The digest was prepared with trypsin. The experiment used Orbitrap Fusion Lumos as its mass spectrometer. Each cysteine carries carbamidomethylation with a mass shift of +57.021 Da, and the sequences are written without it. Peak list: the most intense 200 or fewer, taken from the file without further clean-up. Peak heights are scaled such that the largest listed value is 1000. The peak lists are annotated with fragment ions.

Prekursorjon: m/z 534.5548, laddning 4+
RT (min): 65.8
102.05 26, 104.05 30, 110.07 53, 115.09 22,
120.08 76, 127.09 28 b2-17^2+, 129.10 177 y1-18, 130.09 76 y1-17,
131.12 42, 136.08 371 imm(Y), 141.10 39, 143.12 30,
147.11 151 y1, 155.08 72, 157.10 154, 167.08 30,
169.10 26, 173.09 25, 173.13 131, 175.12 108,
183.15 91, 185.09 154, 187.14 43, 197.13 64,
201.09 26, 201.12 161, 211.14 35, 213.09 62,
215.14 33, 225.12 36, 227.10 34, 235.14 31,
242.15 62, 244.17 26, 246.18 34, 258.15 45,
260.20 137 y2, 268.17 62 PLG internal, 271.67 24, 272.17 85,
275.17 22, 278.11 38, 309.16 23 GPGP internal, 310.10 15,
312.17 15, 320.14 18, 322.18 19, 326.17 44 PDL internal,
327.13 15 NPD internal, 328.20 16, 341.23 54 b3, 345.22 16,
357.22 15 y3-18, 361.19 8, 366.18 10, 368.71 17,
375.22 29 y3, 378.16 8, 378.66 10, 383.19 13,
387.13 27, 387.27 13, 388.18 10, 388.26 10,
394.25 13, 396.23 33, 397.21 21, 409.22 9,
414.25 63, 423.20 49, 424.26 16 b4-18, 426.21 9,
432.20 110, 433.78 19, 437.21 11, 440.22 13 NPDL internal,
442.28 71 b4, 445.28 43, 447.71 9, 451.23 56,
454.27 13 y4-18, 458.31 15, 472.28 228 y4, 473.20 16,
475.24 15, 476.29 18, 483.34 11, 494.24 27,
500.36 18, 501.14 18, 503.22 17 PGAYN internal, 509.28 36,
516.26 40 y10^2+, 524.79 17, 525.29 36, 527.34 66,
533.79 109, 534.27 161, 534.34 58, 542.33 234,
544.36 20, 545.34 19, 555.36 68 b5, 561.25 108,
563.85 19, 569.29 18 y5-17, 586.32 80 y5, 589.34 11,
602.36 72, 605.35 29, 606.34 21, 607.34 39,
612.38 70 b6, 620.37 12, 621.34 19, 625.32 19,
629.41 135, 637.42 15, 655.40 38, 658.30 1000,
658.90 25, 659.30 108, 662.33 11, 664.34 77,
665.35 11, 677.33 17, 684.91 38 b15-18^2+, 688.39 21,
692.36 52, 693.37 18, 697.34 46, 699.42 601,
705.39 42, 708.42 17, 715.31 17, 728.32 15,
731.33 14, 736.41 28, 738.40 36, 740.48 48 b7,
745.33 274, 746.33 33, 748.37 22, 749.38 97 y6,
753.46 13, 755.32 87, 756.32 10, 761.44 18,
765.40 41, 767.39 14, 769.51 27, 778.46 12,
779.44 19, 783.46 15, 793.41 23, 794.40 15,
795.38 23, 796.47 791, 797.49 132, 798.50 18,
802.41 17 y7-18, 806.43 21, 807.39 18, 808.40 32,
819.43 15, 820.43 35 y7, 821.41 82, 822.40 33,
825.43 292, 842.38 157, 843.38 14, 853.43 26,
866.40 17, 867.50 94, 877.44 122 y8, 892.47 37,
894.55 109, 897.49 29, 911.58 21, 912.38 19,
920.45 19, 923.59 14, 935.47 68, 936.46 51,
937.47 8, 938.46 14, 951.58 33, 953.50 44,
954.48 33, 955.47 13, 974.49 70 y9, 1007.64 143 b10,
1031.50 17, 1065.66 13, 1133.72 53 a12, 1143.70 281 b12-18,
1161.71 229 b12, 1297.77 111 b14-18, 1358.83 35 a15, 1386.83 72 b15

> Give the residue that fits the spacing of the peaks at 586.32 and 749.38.
It works out to 163.06, which fits tyrosine (Y) (residue mass 163.06).

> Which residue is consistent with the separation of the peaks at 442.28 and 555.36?
The interval measures 113.08 and matches leucine or isoleucine (L/I), residue mass 113.08.

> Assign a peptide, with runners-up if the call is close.
RLATIGKPLGPGPGAYNPDLK
Est. probability: 0.99